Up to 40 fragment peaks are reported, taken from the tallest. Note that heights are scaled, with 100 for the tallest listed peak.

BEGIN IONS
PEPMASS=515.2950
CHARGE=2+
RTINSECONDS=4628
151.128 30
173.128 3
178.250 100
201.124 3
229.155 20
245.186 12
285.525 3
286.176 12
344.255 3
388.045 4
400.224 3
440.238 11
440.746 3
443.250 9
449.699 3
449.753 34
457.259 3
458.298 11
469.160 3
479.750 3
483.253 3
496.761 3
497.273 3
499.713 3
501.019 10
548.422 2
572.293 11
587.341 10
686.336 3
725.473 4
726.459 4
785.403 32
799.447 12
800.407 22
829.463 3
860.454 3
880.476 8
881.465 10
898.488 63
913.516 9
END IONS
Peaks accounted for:
- 245.186: y2 +LL
- 344.255: y3 +V
- 458.298: y4 +N
- 587.341: y5 +E
- 829.463: y7 +LE
- 201.124: b2 +SI
- 443.250: b4 +LE
- 572.293: b5 +E
- 686.336: b6 +N
- 785.403: b7 +V
- 898.488: b8 +L
- 880.476: b8-18
- 881.465: b8-17
- 173.128: a2
Possible peptides: {"SILEENVLL": "99%"}
Modifications: none | Elemental formula: C46H80N10O16 | Monoisotopic mass: 1028.5754 Da | Share of listed intensity explained: 37% | From protein: Translation initiation factor eIF2B subunit epsilon (EIF2B5, Q13144) | Position in protein: 354-362 | Organism: Homo sapiens | Order taken from the database: S1-I2, L3-E4

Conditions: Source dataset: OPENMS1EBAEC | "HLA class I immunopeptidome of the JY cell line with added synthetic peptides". Source species: Homo sapiens. Experimental condition: strain: JY cell line. No protease was used to prepare these peptides. Fragmentation used: CID.